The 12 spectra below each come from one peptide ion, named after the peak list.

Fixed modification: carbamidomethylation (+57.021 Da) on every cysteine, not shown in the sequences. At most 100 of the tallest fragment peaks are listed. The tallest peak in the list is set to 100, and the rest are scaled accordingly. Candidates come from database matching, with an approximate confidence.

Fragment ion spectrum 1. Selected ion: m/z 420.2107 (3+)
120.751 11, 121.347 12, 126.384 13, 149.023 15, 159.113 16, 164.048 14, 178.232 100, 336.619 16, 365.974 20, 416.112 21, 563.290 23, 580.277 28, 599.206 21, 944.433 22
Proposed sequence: VSKEDHWTTR [good, 90%]
Fragment annotation: {"563.290": "y4", "944.433": "y7", "580.277": "y9++", "159.113": "a2"}

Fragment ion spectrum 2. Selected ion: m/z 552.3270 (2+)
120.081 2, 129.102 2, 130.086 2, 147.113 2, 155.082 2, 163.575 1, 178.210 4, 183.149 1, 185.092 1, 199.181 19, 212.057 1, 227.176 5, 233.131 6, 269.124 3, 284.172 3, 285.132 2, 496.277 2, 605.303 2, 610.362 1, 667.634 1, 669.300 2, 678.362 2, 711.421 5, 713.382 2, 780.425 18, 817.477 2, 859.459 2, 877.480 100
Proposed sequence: LLPGNLTTFK [good, 90%]
Fragment annotation: {"147.113": "y1", "496.277": "y4", "780.425": "y7", "877.480": "y8", "227.176": "b2", "129.102": "y1-H2O", "130.086": "y1-NH3", "199.181": "a2", "155.082": "internal-PG", "269.124": "internal-PGN", "120.081": "F immonium"}

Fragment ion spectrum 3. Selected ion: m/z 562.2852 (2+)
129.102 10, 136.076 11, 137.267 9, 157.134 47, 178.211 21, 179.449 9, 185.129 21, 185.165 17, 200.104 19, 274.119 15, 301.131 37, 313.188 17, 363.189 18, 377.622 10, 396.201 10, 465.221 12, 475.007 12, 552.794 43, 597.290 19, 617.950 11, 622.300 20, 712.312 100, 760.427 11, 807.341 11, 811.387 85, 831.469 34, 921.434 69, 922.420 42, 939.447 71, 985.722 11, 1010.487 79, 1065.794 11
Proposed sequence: IAQVDAYTDK [firm, 99%]
Fragment annotation: {"363.189": "y3", "597.290": "y5", "712.312": "y6", "811.387": "y7", "939.447": "y8", "1010.487": "y9", "185.129": "b2", "313.188": "b3", "129.102": "y1-H2O", "921.434": "y8-H2O", "922.420": "y8-NH3", "157.134": "a2", "200.104": "internal-AQ", "136.076": "Y immonium"}

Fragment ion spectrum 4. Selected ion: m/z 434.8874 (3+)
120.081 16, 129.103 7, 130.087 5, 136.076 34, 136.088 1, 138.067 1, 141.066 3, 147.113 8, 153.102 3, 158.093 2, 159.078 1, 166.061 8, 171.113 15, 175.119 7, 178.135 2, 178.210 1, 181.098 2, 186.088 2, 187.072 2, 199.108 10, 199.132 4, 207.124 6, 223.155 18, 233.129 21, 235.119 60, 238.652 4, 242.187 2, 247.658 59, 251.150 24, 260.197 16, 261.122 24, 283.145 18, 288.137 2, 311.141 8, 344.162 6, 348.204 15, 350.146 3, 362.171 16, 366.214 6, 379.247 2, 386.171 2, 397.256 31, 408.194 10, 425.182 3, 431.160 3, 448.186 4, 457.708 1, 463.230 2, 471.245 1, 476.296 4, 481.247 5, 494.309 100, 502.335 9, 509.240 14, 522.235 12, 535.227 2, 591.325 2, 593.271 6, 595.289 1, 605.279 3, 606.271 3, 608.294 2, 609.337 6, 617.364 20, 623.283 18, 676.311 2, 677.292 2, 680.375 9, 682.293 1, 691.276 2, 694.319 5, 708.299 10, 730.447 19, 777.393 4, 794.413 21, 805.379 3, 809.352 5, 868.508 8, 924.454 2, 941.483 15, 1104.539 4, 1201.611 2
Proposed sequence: TPYFNADPHIK [firm, 99%]
Fragment annotation: {"147.113": "y1", "260.197": "y2", "397.256": "y3", "199.132": "y3++", "494.309": "y4", "247.658": "y4++", "609.337": "y5", "680.375": "y6", "794.413": "y7", "941.483": "y8", "471.245": "y8++", "1104.539": "y9", "1201.611": "y10", "199.108": "b2", "362.171": "b3", "509.240": "b4", "623.283": "b5", "694.319": "b6", "809.352": "b7", "522.235": "b9++", "129.103": "y1-H2O", "130.087": "y1-NH3", "242.187": "y2-H2O", "379.247": "y3-H2O", "476.296": "y4-H2O", "591.325": "y5-H2O", "777.393": "y7-NH3", "924.454": "y8-NH3", "181.098": "b2-H2O", "344.162": "b3-H2O", "676.311": "b6-H2O", "677.292": "b6-NH3", "171.113": "a2", "481.247": "a4", "595.289": "a5", "158.093": "internal-NA-CO", "159.078": "internal-AD-CO", "186.088": "internal-NA", "187.072": "internal-AD", "207.124": "internal-PH-CO", "223.155": "internal-HI-CO", "233.129": "internal-PY-CO", "235.119": "internal-PH", "251.150": "internal-HI", "261.122": "internal-PY", "283.145": "internal-YF-CO", "311.141": "internal-YF", "348.204": "internal-PHI", "350.146": "internal-DPH", "408.194": "internal-PYF", "425.182": "internal-YFN", "448.186": "internal-FNAD", "463.230": "internal-DPHI", "593.271": "internal-PYFNA", "708.299": "internal-PYFNAD", "120.081": "F immonium", "136.076": "Y immonium"}

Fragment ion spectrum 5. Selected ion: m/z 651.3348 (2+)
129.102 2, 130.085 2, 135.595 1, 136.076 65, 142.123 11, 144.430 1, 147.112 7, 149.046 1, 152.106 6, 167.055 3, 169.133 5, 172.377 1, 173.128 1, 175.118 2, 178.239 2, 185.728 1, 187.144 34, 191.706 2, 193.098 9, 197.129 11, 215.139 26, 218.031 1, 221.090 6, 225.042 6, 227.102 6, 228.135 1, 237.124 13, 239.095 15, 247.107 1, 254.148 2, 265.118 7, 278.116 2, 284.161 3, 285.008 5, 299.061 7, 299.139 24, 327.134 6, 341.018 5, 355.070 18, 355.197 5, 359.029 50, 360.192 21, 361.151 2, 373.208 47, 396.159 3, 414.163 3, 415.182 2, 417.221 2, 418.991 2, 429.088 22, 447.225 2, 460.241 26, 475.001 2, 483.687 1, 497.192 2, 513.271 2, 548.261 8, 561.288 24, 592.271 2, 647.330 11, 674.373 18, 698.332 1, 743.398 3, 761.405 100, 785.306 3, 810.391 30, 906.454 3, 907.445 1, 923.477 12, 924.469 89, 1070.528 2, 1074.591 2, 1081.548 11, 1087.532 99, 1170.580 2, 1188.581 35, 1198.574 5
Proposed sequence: LTYYSLTSPEK [firm, 99%]
Fragment annotation: {"147.112": "y1", "373.208": "y3", "460.241": "y4", "561.288": "y5", "674.373": "y6", "761.405": "y7", "924.469": "y8", "1087.532": "y9", "1188.581": "y10", "215.139": "b2", "129.102": "y1-H2O", "130.085": "y1-NH3", "355.197": "y3-H2O", "743.398": "y7-H2O", "906.454": "y8-H2O", "907.445": "y8-NH3", "1170.580": "y10-H2O", "197.129": "b2-H2O", "360.192": "b3-H2O", "187.144": "a2", "227.102": "internal-PE", "237.124": "internal-TY-CO", "247.107": "internal-TY-H2O", "265.118": "internal-TY", "299.139": "internal-YY-CO", "327.134": "internal-YY", "415.182": "internal-TSPE", "136.076": "Y immonium"}

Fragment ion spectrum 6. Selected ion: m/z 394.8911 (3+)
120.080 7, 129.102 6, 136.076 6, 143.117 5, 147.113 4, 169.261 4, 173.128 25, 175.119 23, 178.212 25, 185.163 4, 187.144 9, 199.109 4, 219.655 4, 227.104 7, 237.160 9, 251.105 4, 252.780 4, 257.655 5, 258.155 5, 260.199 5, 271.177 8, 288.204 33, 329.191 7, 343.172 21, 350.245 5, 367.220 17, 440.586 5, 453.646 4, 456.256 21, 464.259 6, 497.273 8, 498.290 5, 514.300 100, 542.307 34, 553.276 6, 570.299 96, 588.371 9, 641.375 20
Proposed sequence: REGLNVPEIR [firm, 99%]
Fragment annotation: {"175.119": "y1", "288.204": "y2", "514.300": "y4", "257.655": "y4++", "343.172": "b3", "456.256": "b4", "570.299": "b5", "271.177": "y2-NH3", "497.273": "y4-NH3", "553.276": "b5-NH3", "258.155": "a2", "542.307": "a5", "199.109": "internal-PE-CO", "227.104": "internal-PE"}

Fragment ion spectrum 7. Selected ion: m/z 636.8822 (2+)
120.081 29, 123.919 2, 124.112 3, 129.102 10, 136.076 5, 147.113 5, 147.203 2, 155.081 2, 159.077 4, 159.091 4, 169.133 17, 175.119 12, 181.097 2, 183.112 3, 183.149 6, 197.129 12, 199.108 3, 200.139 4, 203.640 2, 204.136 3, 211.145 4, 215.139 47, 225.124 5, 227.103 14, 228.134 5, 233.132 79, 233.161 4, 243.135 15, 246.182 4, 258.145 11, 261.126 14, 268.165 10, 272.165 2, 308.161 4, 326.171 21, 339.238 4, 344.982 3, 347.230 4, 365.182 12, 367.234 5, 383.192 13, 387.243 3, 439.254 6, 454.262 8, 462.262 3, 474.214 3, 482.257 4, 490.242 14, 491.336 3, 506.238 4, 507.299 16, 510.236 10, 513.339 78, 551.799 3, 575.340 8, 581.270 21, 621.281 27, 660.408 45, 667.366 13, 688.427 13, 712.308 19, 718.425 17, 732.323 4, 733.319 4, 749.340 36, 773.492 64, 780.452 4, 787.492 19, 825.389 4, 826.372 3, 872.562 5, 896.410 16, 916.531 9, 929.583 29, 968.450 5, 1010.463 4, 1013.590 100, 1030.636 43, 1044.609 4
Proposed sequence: ELTGVLFPGIVK [firm, 99%]
Fragment annotation: {"147.113": "y1", "246.182": "y2", "513.339": "y5", "660.408": "y6", "773.492": "y7", "872.562": "y8", "929.583": "y9", "1030.636": "y10", "243.135": "b2", "129.102": "y1-H2O", "225.124": "b2-H2O", "326.171": "b3-H2O", "383.192": "b4-H2O", "482.257": "b5-H2O", "215.139": "a2", "155.081": "internal-PG", "159.077": "internal-TG", "258.145": "internal-TGV", "268.165": "internal-PGI", "367.234": "internal-PGIV", "120.081": "F immonium"}

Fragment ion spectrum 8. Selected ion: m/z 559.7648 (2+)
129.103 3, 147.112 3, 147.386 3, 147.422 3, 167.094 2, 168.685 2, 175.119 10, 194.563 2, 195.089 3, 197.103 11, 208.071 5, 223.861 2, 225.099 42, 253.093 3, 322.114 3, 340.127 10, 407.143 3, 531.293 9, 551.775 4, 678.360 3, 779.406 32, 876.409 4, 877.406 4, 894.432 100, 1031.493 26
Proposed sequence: SHDTFNLER [firm, 99%]
Fragment annotation: {"175.119": "y1", "531.293": "y4", "678.360": "y5", "779.406": "y6", "894.432": "y7", "1031.493": "y8", "225.099": "b2", "340.127": "b3", "877.406": "y7-NH3", "322.114": "b3-H2O", "197.103": "a2", "253.093": "internal-HD"}

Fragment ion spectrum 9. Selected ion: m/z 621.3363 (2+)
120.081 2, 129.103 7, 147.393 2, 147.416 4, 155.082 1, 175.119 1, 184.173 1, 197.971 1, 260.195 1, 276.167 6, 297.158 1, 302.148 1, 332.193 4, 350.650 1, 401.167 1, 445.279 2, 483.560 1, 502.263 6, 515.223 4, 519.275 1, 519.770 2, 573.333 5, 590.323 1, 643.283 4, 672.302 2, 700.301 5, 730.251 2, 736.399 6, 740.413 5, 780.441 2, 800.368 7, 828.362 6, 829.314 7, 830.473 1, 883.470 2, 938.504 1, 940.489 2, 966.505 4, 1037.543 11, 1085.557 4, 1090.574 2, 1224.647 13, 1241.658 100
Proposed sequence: RPFLPEPETR [good, 90%]
Fragment annotation: {"175.119": "y1", "276.167": "y2", "502.263": "y4", "1085.557": "y9", "740.413": "b6", "966.505": "b8", "938.504": "a8", "1241.658": "prec", "120.081": "F immonium"}

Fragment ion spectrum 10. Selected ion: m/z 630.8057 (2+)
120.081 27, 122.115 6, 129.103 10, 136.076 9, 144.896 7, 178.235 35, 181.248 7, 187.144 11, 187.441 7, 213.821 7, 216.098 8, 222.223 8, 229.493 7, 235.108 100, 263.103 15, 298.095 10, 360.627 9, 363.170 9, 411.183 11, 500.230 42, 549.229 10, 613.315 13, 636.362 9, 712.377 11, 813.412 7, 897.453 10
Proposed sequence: DFTNAVIHCLA [firm, 99%]
Fragment annotation: {"363.170": "y3", "500.230": "y4", "613.315": "y5", "712.377": "y6", "897.453": "y8", "263.103": "b2", "549.229": "b5", "235.108": "a2", "216.098": "internal-TN", "298.095": "internal-HC", "411.183": "internal-IHC", "120.081": "F immonium"}

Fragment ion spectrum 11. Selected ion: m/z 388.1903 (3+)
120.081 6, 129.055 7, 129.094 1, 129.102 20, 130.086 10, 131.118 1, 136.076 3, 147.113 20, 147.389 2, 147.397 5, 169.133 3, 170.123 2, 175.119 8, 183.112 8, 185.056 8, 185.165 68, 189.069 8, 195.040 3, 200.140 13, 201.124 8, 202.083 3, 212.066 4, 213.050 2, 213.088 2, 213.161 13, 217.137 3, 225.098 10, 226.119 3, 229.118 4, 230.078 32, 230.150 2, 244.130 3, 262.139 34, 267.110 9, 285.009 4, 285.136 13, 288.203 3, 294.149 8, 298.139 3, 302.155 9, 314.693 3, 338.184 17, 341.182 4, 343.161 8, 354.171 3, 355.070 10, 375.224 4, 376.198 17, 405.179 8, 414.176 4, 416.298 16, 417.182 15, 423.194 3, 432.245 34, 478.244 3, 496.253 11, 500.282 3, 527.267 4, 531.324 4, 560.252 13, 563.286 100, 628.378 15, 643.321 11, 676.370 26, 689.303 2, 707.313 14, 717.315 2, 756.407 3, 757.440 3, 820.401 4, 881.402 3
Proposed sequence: LDNLFHEM(ox)K [good, 90%]
Fragment annotation: {"147.113": "y1", "294.149": "y2", "423.194": "y3", "560.252": "y4", "707.313": "y5", "820.401": "y6", "229.118": "b2", "343.161": "b3", "129.102": "y1-H2O", "130.086": "y1-NH3", "230.150": "y2-CH4SO", "405.179": "y3-H2O", "496.253": "y4-CH4SO", "643.321": "y5-CH4SO", "689.303": "y5-H2O", "756.407": "y6-CH4SO", "201.124": "a2", "120.081": "F immonium"}

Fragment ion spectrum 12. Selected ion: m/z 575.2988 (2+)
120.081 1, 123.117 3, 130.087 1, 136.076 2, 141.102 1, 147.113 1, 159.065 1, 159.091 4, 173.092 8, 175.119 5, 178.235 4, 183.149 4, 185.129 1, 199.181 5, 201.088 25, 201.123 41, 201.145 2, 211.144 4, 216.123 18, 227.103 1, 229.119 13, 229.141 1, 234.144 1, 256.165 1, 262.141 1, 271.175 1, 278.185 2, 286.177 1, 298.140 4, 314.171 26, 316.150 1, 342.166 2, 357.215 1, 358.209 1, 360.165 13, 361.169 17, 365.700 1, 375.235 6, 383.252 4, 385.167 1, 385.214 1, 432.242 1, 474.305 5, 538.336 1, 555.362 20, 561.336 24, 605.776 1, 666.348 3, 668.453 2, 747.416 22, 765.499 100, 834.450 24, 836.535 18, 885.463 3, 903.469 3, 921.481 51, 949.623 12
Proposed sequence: DLSSWSVSLR [firm, 99%]
Fragment annotation: {"175.119": "y1", "375.235": "y3", "474.305": "y4", "561.336": "y5", "747.416": "y6", "834.450": "y7", "921.481": "y8", "229.119": "b2", "316.150": "b3", "271.175": "y2-NH3", "358.209": "y3-NH3", "365.700": "y6-NH3++", "903.469": "y8-H2O", "298.140": "b3-H2O", "201.123": "a2", "159.091": "W immonium"}

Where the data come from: Organisms in this study: Spodoptera frugiperda and Trichoplusia ni. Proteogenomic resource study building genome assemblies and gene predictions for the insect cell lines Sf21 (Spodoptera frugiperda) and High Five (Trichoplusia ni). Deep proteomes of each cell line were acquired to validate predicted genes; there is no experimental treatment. The sample was digested using trypsin. Fragments with a clear isotope pattern were recalculated as singly charged ions.